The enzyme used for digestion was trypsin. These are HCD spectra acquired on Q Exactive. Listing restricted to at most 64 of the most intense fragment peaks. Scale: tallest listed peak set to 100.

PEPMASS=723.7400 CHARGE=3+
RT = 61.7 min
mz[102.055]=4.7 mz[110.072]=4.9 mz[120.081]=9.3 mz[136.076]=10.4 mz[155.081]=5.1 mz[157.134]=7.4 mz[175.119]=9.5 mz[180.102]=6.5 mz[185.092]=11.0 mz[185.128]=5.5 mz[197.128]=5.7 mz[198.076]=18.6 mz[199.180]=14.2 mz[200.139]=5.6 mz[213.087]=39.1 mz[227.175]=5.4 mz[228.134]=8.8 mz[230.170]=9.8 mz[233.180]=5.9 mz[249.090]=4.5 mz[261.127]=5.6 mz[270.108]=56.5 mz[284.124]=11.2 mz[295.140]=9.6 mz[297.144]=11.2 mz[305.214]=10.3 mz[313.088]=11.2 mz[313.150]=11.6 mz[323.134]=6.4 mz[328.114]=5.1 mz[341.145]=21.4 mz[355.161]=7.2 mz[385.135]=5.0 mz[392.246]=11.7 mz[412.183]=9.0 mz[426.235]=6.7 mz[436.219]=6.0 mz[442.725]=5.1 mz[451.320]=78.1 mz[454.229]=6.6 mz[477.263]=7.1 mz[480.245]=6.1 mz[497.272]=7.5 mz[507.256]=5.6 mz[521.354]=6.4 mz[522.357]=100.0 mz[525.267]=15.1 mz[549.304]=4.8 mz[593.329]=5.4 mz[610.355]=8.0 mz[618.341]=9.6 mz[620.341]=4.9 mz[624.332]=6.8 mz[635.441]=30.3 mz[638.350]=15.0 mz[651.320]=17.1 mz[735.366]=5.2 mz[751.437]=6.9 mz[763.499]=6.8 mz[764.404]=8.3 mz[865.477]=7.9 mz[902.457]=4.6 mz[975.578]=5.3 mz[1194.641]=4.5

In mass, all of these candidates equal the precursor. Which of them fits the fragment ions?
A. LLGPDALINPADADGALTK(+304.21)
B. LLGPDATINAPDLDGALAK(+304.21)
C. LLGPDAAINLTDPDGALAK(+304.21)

C fits best. b and y ions matched to peaks: 2 for A, 6 for B and 10 for C.

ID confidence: 99%
Identified fragments: y1 +K(+304.21) = 451.320 | y2 +A = 522.357 | y3 +L = 635.441 | y5 +GA = 763.499 | y7 +PD = 975.578 | b2 +LL = 227.175 | b7 = 638.350 | b8 +I = 751.437 | b9 +N = 865.477 | b12 +LTD = 1194.641 | b6-H2O = 549.304 | b7-H2O = 620.341 | a2 = 199.180 | a7 = 610.355 | int GPD = 270.108 | int PDA = 284.124 | int DPD = 328.114 | int GPDA = 341.145 | int PDAA = 355.161 | int DPDG = 385.135 | int PDGAL = 454.229 | int PDGALA = 525.267 | intact tag = 305.214